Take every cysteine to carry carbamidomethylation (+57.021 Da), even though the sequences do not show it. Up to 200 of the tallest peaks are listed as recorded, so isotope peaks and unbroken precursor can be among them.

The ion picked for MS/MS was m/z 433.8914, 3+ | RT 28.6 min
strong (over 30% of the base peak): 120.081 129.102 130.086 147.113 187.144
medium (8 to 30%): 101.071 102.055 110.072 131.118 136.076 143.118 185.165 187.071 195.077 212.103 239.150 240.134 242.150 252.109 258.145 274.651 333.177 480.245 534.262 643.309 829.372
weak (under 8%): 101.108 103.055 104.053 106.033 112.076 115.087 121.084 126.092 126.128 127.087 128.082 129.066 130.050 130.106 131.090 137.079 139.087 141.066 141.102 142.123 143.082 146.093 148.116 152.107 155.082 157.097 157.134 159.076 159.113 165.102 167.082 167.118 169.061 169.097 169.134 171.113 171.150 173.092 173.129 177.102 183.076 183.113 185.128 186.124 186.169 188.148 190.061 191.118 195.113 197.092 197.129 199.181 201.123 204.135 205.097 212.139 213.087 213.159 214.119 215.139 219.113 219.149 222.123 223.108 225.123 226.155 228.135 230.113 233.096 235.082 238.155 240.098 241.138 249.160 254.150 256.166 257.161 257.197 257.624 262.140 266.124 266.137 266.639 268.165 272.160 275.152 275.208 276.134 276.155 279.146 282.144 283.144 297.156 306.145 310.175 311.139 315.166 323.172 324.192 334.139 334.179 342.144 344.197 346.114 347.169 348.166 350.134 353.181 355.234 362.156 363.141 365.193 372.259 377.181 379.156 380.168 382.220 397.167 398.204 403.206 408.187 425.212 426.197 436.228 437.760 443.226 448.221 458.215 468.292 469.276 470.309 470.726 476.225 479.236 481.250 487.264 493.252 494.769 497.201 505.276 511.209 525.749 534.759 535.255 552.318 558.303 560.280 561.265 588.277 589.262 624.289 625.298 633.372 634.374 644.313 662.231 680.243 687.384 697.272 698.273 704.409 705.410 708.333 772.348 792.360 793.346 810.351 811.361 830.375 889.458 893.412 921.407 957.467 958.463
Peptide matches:
  TLQKGEYFGEK | very strong, 99%
Modified residues: none
Formula: C59H90N14O19
Theoretical neutral mass: 1298.6507 Da
Intensity explained: 56%
Backbone bonds with an ion: 9 of 10
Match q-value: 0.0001
Protein: cGMP-dependent protein kinase 2 (Prkg2, Q61410)
Residues: 348-358
Organism: Mus musculus
Order taken from the database: T1-L2
Labelled peaks: a2 = 187.14 | y1-H2O = 129.10 | immonium F = 120.08 | y1 = 147.11 | y1-NH3 = 130.09 | immonium Q = 101.07 | immonium Y = 136.08 | y3 = 333.18 | y7 = 829.37 | y4 = 480.25 | immonium E = 102.06 | y2-H2O = 258.15 | y5 = 643.31 | y9-H2O²⁺ = 534.26 | internal LQ = 242.15 | internal GE = 187.07 | y7 13C = 830.38 | b2 = 215.14 | internal KG = 186.12 | y9-H2O²⁺ 13C = 534.76 | a2 13C = 188.15 | y8 = 957.47 | y7-H2O = 811.36 | y2 = 276.16 | immonium F 13C = 121.08 | internal GEY = 350.13 | internal YF-CO = 283.14 | b2-H2O = 197.13 | y4 13C = 481.25 | y1-H2O 13C = 130.11 | internal GE-CO = 159.08 | y5 13C = 644.31 | internal FG = 205.10 | immonium K = 101.11 | y3 13C = 334.18 | y6 = 772.35 | y1 13C = 148.12 | y8 13C = 958.46 | internal FGE = 334.14 | internal GE-H2O = 169.06 | y3-H2O = 315.17 | y8²⁺ = 479.24 | internal YF = 311.14 | immonium Y 13C = 137.08 | internal QK = 257.16 | y8-NH3²⁺ = 470.73 | internal QKGE = 443.23 | y1-NH3 13C = 131.09 | internal FG-CO = 177.10 | internal GEYF = 497.20

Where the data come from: The sample derives from Mus musculus. Sample conditions: fraction: SAX fraction pH 11. Enzyme: trypsin. The technique used to fragment the peptides was HCD.